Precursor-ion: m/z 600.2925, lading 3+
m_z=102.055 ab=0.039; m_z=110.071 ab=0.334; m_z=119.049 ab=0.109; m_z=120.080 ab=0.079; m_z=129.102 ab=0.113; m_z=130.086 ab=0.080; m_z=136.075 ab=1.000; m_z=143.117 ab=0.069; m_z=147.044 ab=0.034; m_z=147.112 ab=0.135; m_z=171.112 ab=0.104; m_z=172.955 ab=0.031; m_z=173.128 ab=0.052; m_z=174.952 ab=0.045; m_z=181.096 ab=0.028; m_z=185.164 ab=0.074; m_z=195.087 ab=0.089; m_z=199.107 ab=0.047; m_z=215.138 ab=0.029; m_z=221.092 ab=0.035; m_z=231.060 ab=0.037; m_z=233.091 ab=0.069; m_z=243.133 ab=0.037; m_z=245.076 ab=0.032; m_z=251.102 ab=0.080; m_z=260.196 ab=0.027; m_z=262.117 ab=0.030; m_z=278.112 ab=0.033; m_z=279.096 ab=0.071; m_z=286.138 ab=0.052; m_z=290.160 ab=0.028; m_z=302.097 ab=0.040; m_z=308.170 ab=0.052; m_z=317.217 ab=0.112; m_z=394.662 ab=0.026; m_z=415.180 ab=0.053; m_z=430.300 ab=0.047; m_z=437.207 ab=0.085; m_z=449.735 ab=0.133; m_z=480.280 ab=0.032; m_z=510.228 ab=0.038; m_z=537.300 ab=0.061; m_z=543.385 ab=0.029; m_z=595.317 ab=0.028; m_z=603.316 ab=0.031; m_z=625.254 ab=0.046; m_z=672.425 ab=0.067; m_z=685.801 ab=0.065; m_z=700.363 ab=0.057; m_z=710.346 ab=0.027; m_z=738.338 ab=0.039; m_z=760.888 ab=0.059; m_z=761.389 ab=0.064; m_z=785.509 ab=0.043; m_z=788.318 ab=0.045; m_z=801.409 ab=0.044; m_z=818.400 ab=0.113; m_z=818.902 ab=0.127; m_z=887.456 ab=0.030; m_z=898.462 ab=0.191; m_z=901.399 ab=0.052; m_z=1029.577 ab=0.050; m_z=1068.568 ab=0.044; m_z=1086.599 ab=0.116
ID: YDDSIHGIPTYGYGIK
Confidence: 99%
Other candidates: n/a
Modified residues: none; Elemental formula: C83H119N19O26; Theoretical neutral mass: 1797.8574 Da; Backbone bonds with an ion: 13 of 15; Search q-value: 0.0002; Source protein: Bm9837, isoform b (Bm9837, A0A4E9FLR2); Measured neutral mass: 1797.856 Da
Assigned peaks:
- Imm-H, 110.071
- y1-H2O, 129.102
- y1-NH3, 130.086
- Imm-Y, 136.075
- GI-CO internal, 143.117
- y1, 147.112
- GI internal, 171.112
- PT-H2O internal, 181.096
- HG internal, 195.087
- PT internal, 199.107
- YG internal, 221.092
- DD internal, 231.060
- a2, 251.102
- y2, 260.196
- GYG internal, 278.112
- b2, 279.096
- IHG internal, 308.170
- y3, 317.217
- b7++, 394.662
- y8++, 449.735
- y4, 480.280
- y5, 537.300
- y11++, 603.316
- y6, 700.363
- y14++, 760.888
- y14++ 13C, 761.389
- b7, 788.318
- y7, 801.409
- y15++, 818.400
- y15++ 13C, 818.902
- y8, 898.462
- b8, 901.399
- y10, 1068.568

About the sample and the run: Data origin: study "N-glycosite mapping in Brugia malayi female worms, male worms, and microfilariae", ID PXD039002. Species sampled: Brugia malayi. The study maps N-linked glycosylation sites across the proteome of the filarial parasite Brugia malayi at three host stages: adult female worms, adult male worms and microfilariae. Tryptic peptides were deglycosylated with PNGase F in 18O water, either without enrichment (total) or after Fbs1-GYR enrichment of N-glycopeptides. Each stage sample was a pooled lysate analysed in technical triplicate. Worm lysis in SDS/DTT, FASP trypsin digestion, optional Fbs1-GYR N-glycopeptide enrichment, PNGase F deglycosylation in 18O water; nanoLC C18 (Aurora 25 cm) 180 min gradient, Q Exactive, top-10 stepped-energy HCD, technical triplicates. Sample conditions: material: whole worms; time: adult male; treatment: PNGase F deglycosylation in 18O water; extract: total tryptic peptides (no enrichment). Enzyme used for proteolysis: trypsin. MS used: Q Exactive.